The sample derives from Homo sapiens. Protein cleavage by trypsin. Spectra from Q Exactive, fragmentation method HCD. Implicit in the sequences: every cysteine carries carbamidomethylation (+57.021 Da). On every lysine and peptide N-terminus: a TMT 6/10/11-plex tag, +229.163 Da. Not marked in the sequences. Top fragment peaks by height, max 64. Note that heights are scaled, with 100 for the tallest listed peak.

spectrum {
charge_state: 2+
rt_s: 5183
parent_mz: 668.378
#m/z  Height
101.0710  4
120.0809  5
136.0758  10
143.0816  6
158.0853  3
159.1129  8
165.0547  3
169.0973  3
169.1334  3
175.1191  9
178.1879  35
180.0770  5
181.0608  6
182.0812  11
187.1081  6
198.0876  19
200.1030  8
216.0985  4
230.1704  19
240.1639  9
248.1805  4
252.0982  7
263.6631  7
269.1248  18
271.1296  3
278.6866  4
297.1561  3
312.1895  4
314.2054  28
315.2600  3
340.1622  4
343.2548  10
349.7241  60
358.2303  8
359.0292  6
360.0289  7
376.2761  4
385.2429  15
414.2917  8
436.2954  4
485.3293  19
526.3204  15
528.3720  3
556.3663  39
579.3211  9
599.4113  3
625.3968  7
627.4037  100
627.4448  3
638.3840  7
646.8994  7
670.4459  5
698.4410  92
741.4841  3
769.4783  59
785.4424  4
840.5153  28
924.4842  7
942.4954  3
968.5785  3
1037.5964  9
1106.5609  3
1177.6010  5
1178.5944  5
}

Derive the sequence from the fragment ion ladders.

For precursor m/z 668.378 and charge 2+: neutral mass 1334.741 Da.

In the b series, reading runs from the N-terminus and begins at a proton (1.007):
b1 343.2548: +342.2475 = L/I with the terminal +229.16
b2 414.2917: +71.0369 = A
b3 485.3293: +71.0376 = A
b4 556.3663: +71.0370 = A
b5 627.4037: +71.0374 = A
b6 698.4410: +71.0373 = A
b7 769.4783: +71.0373 = A
b8 840.5153: +71.0370 = A
b9 968.5785: +128.0632 = Q
Final b -> MH+ less water: 349.16 = a gap that fits W + Y (order open)

That gives LAAAAAAAQ<gap 349.16>; these steps do not settle the rest. L is written for L/I.

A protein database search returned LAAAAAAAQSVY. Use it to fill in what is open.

349.16 = SVY (calculated 349.164)
Total: 1334.740 Da calculated, 1334.741 Da from the precursor.

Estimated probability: 0.99
Identified fragments:
immonium Q: 101.0710
immonium Y: 136.0758
AA internal: 143.0816
SV-CO internal: 159.1129
SV-H2O internal: 169.0973
y_1: 182.0812
SV internal: 187.1081
QS-H2O internal: 198.0876
AQ internal: 200.1030
QS internal: 216.0985
cleaved tag: 230.1704
a_1: 315.2600
b_1: 343.2548
b_2: 414.2917
b_3: 485.3293
a_4: 528.3720
b_4: 556.3663
a_5: 599.4113
b_5: 627.4037
a_6: 670.4459
b_6: 698.4410
a_7: 741.4841
b_7: 769.4783
b_8: 840.5153
b_9: 968.5785
b_10-H2O: 1037.5964